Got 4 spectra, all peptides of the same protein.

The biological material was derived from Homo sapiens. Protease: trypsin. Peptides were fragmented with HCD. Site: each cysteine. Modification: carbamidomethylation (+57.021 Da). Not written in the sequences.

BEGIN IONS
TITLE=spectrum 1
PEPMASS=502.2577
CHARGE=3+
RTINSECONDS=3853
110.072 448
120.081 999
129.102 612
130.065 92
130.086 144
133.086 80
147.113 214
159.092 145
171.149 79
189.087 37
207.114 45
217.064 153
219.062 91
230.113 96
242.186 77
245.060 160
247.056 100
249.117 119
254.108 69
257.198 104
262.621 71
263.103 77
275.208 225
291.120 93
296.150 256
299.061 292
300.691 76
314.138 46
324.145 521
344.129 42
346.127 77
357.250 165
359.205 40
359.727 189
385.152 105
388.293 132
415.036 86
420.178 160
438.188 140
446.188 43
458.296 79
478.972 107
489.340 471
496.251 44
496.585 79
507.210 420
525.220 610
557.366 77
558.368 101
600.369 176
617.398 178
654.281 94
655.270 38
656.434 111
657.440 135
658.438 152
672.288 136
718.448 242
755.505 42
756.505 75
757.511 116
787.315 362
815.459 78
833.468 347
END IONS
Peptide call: HWNSFDTQTLKK [99%]
What each peak is:
147.113 → y1+
275.208 → y2+
388.293 → y3+
489.340 → y4+
617.398 → y5+
718.448 → y6+
359.727 → y6++
833.468 → y7+
324.145 → b2+
438.188 → b3+
525.220 → b4+
672.288 → b5+
787.315 → b6+
129.102 → y1-H2O+
130.086 → y1-NH3+
257.198 → y2-H2O+
600.369 → y5-NH3+
300.691 → y5-NH3++
815.459 → y7-H2O+
420.178 → b3-H2O+
507.210 → b4-H2O+
254.108 → b4-H2O++
654.281 → b5-H2O+
385.152 → b6-H2O++
296.150 → a2+
496.251 → p-H2O+++
496.585 → p-NH3+++
230.113 → internal TQ
242.186 → internal LK
263.103 → internal FD
446.188 → internal DTQT
110.072 → immonium H
120.081 → immonium F
159.092 → immonium W

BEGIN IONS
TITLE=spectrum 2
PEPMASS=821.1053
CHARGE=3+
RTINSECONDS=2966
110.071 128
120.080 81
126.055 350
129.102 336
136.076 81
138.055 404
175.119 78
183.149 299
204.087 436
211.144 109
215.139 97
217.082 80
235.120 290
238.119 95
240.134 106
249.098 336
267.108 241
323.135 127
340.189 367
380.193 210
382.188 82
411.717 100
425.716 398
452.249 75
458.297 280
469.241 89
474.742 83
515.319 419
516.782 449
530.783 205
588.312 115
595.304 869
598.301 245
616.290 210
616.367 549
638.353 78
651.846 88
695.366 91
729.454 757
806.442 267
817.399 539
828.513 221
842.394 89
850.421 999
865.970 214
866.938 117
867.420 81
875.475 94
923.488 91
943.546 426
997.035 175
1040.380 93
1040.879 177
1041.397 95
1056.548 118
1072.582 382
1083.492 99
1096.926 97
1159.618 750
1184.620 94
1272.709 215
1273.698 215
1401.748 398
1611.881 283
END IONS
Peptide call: [Gln->pyro-Glu]-QTQKFPHPIEISEDVITGPTIK [99%]
What each peak is:
458.297 → y4+
515.319 → y5+
616.367 → y6+
729.454 → y7+
828.513 → y8+
943.546 → y9+
1072.582 → y10+
1159.618 → y11+
1272.709 → y12+
1401.748 → y13+
1611.881 → y15+
806.442 → y15++
997.035 → y18++
469.241 → b4+
850.421 → b7+
425.716 → b7++
530.783 → b9++
595.304 → b10++
651.846 → b11++
695.366 → b12++
817.399 → b14++
866.938 → b15++
129.102 → y1-H2O+
865.970 → y16-H2O++
323.135 → b3-H2O+
598.301 → b5-H2O+
183.149 → internal PI-CO
211.144 → internal PI
215.139 → internal IT
217.082 → internal SE
235.120 → internal PH
340.189 → internal PIE
382.188 → internal FPH
110.071 → immonium H
120.080 → immonium F

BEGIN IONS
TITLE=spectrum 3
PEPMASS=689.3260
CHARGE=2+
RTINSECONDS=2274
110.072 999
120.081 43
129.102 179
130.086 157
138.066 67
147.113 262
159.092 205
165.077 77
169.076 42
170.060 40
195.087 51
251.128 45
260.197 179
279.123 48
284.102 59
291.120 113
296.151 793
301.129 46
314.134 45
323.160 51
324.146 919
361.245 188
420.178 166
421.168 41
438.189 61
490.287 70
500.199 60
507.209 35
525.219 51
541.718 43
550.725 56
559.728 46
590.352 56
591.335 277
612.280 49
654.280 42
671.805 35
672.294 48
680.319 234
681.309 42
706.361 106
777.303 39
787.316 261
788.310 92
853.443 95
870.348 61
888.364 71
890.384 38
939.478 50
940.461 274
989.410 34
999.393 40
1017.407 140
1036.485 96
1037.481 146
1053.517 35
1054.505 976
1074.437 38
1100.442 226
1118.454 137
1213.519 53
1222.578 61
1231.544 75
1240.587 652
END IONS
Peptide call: HWNSFDTQ[Deamidated]TLK [99%]
What each peak is:
147.113 → y1+
260.197 → y2+
361.245 → y3+
490.287 → y4+
591.335 → y5+
706.361 → y6+
940.461 → y8+
1054.505 → y9+
1240.587 → y10+
324.146 → b2+
438.189 → b3+
525.219 → b4+
672.294 → b5+
787.316 → b6+
888.364 → b7+
1017.407 → b8+
1118.454 → b9+
559.728 → b9++
1231.544 → b10+
129.102 → y1-H2O+
130.086 → y1-NH3+
1036.485 → y9-H2O+
1037.481 → y9-NH3+
1222.578 → y10-H2O+
612.280 → y10-NH3++
420.178 → b3-H2O+
507.209 → b4-H2O+
654.280 → b5-H2O+
870.348 → b7-H2O+
999.393 → b8-H2O+
500.199 → b8-H2O++
1100.442 → b9-H2O+
550.725 → b9-H2O++
1213.519 → b10-H2O+
296.151 → a2+
989.410 → a8+
680.319 → p-H2O++
301.129 → internal WN
110.072 → immonium H
120.081 → immonium F
159.092 → immonium W

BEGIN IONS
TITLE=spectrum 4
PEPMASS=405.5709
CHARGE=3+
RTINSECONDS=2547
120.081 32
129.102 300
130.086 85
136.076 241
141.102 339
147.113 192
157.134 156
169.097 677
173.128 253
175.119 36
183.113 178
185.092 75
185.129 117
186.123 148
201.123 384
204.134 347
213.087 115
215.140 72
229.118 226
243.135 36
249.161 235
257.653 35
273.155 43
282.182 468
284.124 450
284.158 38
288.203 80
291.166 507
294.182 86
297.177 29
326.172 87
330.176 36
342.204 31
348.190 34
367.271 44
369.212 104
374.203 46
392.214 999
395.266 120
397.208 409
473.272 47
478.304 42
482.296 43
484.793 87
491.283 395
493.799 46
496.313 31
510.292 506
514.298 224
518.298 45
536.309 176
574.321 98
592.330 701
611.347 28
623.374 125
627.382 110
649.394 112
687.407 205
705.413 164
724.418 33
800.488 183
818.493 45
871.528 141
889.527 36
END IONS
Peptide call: IDPALLTVTSGK [99%]
What each peak is:
147.113 → y1+
204.134 → y2+
291.166 → y3+
392.214 → y4+
491.283 → y5+
592.330 → y6+
705.413 → y7+
818.493 → y8+
889.527 → y9+
493.799 → y10++
229.118 → b2+
326.172 → b3+
397.208 → b4+
510.292 → b5+
623.374 → b6+
724.418 → b7+
129.102 → y1-H2O+
130.086 → y1-NH3+
186.123 → y2-H2O+
273.155 → y3-H2O+
374.203 → y4-H2O+
473.272 → y5-H2O+
574.321 → y6-H2O+
687.407 → y7-H2O+
800.488 → y8-H2O+
871.528 → y9-H2O+
484.793 → y10-H2O++
201.123 → a2+
369.212 → a4+
482.296 → a5+
141.102 → internal PA-CO
157.134 → internal AL-CO
169.097 → internal PA
185.092 → internal DP-CO
185.129 → internal AL
213.087 → internal DP
215.140 → internal LT
282.182 → internal PAL
284.124 → internal DPA
395.266 → internal PALL
496.313 → internal PALLT

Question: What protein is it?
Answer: Natural cytotoxicity triggering receptor 3 ligand 1 (NCR3LG1, Q68D85).

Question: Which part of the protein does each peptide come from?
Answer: QTQKFPHPIEISEDVITGPTIK (180-201), HWNSFDTQTLK (304-314), HWNSFDTQTLKK (304-315), IDPALLTVTSGK (385-396).

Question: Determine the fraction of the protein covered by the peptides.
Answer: Of the 454 residues in the protein, the peptides cover 46, or 10%.